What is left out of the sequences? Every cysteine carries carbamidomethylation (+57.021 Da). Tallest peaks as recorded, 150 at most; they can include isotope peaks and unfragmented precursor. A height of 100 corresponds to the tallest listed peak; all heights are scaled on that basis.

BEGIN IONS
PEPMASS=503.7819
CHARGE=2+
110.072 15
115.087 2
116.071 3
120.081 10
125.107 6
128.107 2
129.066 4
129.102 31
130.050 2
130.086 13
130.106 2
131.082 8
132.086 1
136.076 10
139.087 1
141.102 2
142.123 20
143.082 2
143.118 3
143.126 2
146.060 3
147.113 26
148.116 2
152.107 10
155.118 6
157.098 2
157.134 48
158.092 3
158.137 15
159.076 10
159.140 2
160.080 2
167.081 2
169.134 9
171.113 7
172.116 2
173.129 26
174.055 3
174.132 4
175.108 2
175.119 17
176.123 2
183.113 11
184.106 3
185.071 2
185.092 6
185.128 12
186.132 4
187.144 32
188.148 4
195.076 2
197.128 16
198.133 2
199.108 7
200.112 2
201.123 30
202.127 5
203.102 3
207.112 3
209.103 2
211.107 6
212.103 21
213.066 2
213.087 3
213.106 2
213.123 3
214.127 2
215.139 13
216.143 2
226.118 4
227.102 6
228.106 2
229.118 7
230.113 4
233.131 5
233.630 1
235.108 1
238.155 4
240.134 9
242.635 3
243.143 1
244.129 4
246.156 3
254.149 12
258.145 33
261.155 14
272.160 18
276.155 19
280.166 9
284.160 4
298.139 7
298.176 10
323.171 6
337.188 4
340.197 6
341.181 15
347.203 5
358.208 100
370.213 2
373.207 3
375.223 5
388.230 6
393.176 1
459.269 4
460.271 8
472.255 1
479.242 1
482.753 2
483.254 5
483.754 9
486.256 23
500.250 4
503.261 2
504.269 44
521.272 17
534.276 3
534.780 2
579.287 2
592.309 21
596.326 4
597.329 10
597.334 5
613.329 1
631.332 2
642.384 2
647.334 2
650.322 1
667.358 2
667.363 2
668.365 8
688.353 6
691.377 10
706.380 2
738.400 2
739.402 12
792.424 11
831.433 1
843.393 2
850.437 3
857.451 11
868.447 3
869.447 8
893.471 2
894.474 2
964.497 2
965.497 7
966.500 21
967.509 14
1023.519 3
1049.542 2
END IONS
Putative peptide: LTTVAYPNK
ID confidence: secure
PTMs: none
Chemical formula: C46H75N11O14
Marked peaks:
y1	147.113
y2	261.155
y3	358.208
y4	521.272
y5	592.309
y6	691.377
y7	792.424
y8	893.471
b2	215.139
y1-H2O	129.102
y1-NH3	130.086
y2-H2O	243.143
y2-NH3	244.129
y3-H2O	340.197
y3-NH3	341.181
y4-H2O	503.261
b2-H2O	197.128
b3-H2O	298.176
a2	187.144
internal TVA-H2O	254.149
internal TVA	272.160
internal TTVA	373.207
imm(Y)	136.076
y1-H2O isotope	130.106
y1 isotope	148.116
a2 isotope	188.148
b2-H2O isotope	198.133
b2 isotope	216.143

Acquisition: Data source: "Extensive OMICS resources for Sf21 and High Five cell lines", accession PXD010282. Species in the dataset: Spodoptera frugiperda and Trichoplusia ni. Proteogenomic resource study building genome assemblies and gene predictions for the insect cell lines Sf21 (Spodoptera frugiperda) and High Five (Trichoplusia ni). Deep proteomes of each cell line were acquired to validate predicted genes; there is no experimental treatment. Experimental condition: strain: Sf21; material: cells; extract: tryptic peptides, high pH reversed-phase prefractionated; method: MaxQuant Andromeda peak list, HCD FTMS. Digested with trypsin. Charge deconvolution was applied to those fragments whose charge was readable.